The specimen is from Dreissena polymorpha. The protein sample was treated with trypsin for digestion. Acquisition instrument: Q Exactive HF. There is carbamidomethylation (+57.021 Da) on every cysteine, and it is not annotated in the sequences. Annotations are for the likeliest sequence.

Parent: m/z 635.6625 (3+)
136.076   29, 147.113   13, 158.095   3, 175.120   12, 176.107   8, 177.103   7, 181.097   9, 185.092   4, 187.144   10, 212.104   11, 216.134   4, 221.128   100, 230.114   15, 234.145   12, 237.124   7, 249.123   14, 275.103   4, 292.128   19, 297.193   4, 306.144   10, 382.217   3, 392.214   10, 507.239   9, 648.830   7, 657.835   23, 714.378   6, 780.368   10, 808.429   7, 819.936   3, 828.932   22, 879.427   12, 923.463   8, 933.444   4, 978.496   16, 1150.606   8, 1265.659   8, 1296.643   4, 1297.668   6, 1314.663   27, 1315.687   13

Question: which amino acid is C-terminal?
Lysine (K).

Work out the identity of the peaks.
147.113 → y1
234.145 → y2
392.214 → y4
507.239 → y5
933.444 → y9
1314.663 → y12
657.835 → y12^2
714.378 → y13^2
828.932 → y16^2
249.123 → b2
306.144 → b3
216.134 → y2-H2O
1296.643 → y12-H2O
648.830 → y12-H2O^2
221.128 → a2
212.104 → internal GAT-H2O
230.114 → internal GAT
382.217 → internal PQR

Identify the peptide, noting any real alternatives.
  TFGATIPQRPTLDDGTSK (prob. 99%)